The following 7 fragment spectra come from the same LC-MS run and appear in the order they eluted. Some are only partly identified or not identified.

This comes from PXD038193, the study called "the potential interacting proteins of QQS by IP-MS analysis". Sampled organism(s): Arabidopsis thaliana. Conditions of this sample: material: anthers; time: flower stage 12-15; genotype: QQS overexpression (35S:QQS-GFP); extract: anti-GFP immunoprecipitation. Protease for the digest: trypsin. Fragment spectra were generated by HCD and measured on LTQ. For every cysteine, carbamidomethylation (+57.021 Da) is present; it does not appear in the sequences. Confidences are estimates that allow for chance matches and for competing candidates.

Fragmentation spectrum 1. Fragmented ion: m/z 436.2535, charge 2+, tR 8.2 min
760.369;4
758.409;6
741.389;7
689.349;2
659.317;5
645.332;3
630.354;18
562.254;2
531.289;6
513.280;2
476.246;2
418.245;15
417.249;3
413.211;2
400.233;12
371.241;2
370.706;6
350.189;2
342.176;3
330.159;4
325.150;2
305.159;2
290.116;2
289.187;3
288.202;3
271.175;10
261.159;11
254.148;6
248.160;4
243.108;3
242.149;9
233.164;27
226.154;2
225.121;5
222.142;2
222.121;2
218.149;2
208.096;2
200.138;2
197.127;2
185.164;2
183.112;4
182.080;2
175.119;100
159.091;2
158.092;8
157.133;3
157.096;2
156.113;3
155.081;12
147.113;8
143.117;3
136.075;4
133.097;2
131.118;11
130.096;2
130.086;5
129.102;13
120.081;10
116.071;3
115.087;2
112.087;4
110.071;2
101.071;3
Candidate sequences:
- IQVNQAAK: confident, 99%
Fragment annotation: immonium Q at 101.071, y1-H2O at 129.102, y1-NH3 at 130.086, y1 at 147.113, y2-H2O at 200.138, y2 at 218.149, b2-NH3 at 225.121, b2 at 242.149, y3-H2O at 271.175, y3 at 289.187, y4 at 417.249, y5 at 531.289, y6 at 630.354, y7-NH3 at 741.389, y7 at 758.409

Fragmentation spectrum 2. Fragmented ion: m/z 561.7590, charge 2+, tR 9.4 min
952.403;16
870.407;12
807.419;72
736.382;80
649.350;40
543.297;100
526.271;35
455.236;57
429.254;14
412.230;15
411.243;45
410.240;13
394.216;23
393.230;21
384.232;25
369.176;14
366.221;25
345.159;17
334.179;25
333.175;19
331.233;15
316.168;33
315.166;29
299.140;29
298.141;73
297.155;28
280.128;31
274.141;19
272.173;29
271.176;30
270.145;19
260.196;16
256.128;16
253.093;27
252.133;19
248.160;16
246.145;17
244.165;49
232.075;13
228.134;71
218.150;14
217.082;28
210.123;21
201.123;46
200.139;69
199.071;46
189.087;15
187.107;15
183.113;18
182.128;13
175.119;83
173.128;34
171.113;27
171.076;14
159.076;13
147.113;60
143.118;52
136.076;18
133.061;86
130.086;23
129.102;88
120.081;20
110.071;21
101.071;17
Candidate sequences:
- GLSNEDCVTK: possible, 55%
Fragment annotation: y1-H2O at 129.102, y1-NH3 at 130.086, a2 at 143.118, y1 at 147.113, b2 at 171.113, y2 at 248.160, y8 at 952.403

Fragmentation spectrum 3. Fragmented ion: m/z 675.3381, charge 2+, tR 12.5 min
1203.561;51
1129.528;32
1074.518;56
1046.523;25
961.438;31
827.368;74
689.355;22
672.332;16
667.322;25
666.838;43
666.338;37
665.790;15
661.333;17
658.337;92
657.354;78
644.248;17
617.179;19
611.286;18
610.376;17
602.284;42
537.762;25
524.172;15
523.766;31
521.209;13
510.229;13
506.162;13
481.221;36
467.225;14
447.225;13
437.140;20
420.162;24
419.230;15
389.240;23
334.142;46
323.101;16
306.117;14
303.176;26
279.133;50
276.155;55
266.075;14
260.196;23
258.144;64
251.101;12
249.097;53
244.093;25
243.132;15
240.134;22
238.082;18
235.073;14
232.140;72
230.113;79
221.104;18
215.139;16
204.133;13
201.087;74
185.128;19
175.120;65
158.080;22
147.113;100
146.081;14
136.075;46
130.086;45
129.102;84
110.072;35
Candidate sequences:
- KREEEW(+31.99)ALEK: probable, 85%
Fragment annotation: y1-H2O at 129.102, y1-NH3 at 130.086, y1 at 147.113, y2-H2O at 258.144, y2 at 276.155, y3 at 389.240, b7++ at 481.221, b8++ at 537.762, b9++ at 602.284, y9++ at 611.286, precursor-H2O++ at 666.338, precursor-H2O++ iso1 at 666.838, b5 at 672.332, b7 at 961.438, a8 at 1046.523, b8 at 1074.518, b9 at 1203.561

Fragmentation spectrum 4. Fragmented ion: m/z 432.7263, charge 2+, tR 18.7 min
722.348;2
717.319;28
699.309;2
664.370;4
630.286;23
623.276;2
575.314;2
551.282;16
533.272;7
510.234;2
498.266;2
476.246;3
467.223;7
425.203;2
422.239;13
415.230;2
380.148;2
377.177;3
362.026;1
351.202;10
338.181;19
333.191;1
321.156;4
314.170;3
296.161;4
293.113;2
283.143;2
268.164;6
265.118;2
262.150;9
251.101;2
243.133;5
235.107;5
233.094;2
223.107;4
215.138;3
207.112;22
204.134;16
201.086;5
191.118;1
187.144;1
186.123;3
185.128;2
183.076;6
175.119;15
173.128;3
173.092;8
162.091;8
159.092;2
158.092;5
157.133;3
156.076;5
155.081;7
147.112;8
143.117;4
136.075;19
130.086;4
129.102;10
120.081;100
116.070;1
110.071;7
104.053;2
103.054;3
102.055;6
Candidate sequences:
- EAIEAFGK: confident, 99%
Fragment annotation: a1 at 102.055, immonium F at 120.081, y1-H2O at 129.102, y1-NH3 at 130.086, y1 at 147.112, internal-AI-CO at 157.133, a2 at 173.092, b2-H2O at 183.076, internal-AI at 185.128, y2-H2O at 186.123, b2 at 201.086, y2 at 204.134, internal-IE-CO at 215.138, internal-IE at 243.133, b3-H2O at 296.161, b3 at 314.170, y3-H2O at 333.191, y3 at 351.202, y4 at 422.239, b4-H2O at 425.203, y5-H2O at 533.272, y5 at 551.282, y6 at 664.370

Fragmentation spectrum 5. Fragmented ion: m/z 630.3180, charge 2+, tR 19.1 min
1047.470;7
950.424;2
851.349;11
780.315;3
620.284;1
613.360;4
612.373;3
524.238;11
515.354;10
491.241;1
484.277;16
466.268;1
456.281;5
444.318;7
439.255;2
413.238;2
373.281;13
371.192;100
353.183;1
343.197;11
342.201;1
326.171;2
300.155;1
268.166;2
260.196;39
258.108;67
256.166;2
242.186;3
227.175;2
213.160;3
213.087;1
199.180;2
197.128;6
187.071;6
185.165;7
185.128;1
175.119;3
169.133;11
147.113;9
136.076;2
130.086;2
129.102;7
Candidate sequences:
- IVPVACEQGMR: probable, 90%
Fragment annotation: y1 at 175.119, a2 at 185.165, b2 at 213.160, y4 at 491.241, y9++ at 524.238, y5 at 620.284, y6 at 780.315, y7 at 851.349, y8 at 950.424, y9 at 1047.470

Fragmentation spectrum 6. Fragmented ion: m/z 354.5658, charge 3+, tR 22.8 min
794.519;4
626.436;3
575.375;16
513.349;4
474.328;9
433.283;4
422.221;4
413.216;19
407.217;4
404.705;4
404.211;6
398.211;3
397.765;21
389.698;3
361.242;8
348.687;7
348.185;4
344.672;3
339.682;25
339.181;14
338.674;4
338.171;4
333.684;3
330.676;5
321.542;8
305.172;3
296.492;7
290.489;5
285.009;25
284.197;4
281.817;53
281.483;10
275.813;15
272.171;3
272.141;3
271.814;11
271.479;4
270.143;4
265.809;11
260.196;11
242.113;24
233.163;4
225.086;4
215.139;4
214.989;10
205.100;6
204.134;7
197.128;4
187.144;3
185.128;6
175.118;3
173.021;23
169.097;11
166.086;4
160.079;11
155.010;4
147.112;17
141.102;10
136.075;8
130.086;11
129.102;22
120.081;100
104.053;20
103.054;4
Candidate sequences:
- VPAPAILKPR: likely, 70%
Fragment annotation: y1 at 175.118, b2 at 197.128, y2 at 272.171, y9+++ at 321.542, y7++ at 397.765, y8++ at 433.283, y4 at 513.349, y5 at 626.436, y7 at 794.519

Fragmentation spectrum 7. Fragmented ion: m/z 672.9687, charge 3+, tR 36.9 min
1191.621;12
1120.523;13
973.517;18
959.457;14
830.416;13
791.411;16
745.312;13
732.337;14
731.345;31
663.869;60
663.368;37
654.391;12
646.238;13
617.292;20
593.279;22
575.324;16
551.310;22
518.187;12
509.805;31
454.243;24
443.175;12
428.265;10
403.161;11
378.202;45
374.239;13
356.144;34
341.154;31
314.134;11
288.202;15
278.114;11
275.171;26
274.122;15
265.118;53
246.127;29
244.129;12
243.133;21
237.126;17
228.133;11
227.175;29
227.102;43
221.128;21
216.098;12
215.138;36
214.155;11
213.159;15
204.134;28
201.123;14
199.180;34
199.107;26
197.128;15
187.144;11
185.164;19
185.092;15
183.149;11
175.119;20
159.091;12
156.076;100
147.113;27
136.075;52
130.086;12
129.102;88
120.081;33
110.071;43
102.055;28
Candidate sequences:
- CLEDAGVSPEEVNYINAH: confident, 99%
Fragment annotation: immonium E at 102.055, immonium H at 110.071, immonium Y at 136.075, y1 at 156.076, internal-AGV at 228.133, internal-GVS at 244.129, a2 at 246.127, b2 at 274.122, internal-SPE at 314.134, y3 at 341.154, internal-PEE at 356.144, b3 at 403.161, internal-SPEE at 443.175, y4 at 454.243, b4 at 518.187, y10++ at 593.279, y5 at 617.292, b6 at 646.238, y6 at 731.345, b7 at 745.312, y7 at 830.416, y8 at 959.457